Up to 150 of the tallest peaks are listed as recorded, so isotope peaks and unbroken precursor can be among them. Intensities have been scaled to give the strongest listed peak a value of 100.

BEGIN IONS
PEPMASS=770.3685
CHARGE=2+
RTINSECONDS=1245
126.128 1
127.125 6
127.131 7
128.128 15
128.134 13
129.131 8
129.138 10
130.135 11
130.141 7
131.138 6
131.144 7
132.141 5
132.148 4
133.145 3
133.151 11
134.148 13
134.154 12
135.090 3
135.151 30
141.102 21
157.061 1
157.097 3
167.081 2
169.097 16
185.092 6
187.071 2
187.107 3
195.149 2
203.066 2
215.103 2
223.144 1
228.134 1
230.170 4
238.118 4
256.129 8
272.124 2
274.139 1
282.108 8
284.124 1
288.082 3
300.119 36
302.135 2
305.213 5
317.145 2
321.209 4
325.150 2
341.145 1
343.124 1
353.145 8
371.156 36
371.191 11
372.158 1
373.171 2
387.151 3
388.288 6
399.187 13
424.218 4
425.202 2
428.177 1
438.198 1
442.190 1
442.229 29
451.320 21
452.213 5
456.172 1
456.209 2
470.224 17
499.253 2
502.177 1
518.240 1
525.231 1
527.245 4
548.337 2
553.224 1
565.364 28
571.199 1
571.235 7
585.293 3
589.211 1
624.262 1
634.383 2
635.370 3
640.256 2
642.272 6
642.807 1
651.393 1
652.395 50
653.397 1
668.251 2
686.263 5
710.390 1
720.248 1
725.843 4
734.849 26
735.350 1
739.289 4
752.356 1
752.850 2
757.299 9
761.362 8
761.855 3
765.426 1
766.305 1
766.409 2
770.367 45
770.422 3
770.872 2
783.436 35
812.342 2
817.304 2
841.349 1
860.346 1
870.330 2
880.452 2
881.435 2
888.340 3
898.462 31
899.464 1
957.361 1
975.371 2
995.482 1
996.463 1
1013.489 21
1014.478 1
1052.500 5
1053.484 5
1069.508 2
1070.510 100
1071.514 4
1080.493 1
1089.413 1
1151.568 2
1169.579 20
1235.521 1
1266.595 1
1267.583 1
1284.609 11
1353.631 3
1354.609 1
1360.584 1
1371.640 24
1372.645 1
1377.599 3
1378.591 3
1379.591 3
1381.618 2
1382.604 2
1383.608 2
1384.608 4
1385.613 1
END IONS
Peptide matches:
#1 APSDVGDDMSNK[+304.2071] (confident)
Elemental formula: C56[13C]7H103N15[15N]2O25S
Bond coverage: 11 of 11
Protein match: Syndecan-4 (Sdc4, O35988)
Observed mass: 1538.722 Da
Stretches of unproven order: none
Ions assigned: y(1) at 451.320, y(2) at 565.364, y(3) at 652.395, y(4) at 783.436, y(5) at 898.462, y(6) at 1013.489, y(7) at 1070.510, y(8) at 1169.579, y(8)^2 at 585.293, y(9) at 1284.609, y(9)^2 at 642.807, y(10) at 1371.640, y(11)^2 at 734.849, b(2) at 169.097, b(3) at 256.129, b(4) at 371.156, b(5) at 470.224, b(6) at 527.245, b(7) at 642.272, b(8) at 757.299, b(9) at 888.340, b(10) at 975.371, b(11) at 1089.413, y(2)-NH3 at 548.337, y(3)-H2O at 634.383, y(3)-NH3 at 635.370, y(4)-H2O at 765.426, y(4)-NH3 at 766.409, y(5)-H2O at 880.452, y(5)-NH3 at 881.435, y(6)-H2O at 995.482, y(6)-NH3 at 996.463, y(7)-H2O at 1052.500, y(7)-NH3 at 1053.484, y(8)-H2O at 1151.568, y(9)-H2O at 1266.595, y(9)-NH3 at 1267.583, y(10)-H2O at 1353.631, y(10)-NH3 at 1354.609, y(11)-H2O^2 at 725.843, b(3)-H2O at 238.118, b(4)-H2O at 353.145, b(5)-H2O at 452.213, b(7)-H2O at 624.262, b(8)-H2O at 739.289, b(9)-H2O at 870.330, b(10)-H2O at 957.361, a(2) at 141.102, a(3) at 228.134, a(5) at 442.229, a(6) at 499.253, a(9) at 860.346, prec-H2O^2 at 761.362, prec^2 at 770.367, int(VG) at 157.097, int(PS-H2O) at 167.081, int(PS) at 185.092, int(DV-CO) at 187.107, int(SD) at 203.066, int(DV) at 215.103, int(DVG) at 272.124, int(PSD-H2O) at 282.108, int(SDV-H2O) at 284.124, int(GDD) at 288.082, int(PSD) at 300.119, int(SDV) at 302.135, int(DVGD) at 387.151, int(PSDV) at 399.187, int(PSDVG) at 456.209, int(PSDVGD) at 571.235, intact tag at 305.213, tag reporter at 126.128, tag reporter at 127.125, tag reporter at 127.131, tag reporter at 128.128, tag reporter at 128.134, tag reporter at 129.131, tag reporter at 129.138, tag reporter at 130.135, tag reporter at 130.141, tag reporter at 131.138, tag reporter at 131.144, tag reporter at 132.141, tag reporter at 132.148, tag reporter at 133.145, tag reporter at 133.151, tag reporter at 134.148, tag reporter at 134.154, tag reporter at 135.151, b(4) isotope at 372.158, y(3) isotope at 653.397, y(11)^2 isotope at 735.350, prec^2 isotope at 770.872, y(5) isotope at 899.464, y(7) isotope at 1071.514, y(10) isotope at 1372.645

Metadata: Taxon: Mus musculus. Experimental condition: extract: streptavidin-enriched biotinylated proteins; fraction: fraction 1. Digestion of the proteins employed trypsin. The data were collected using HCD fragmentation.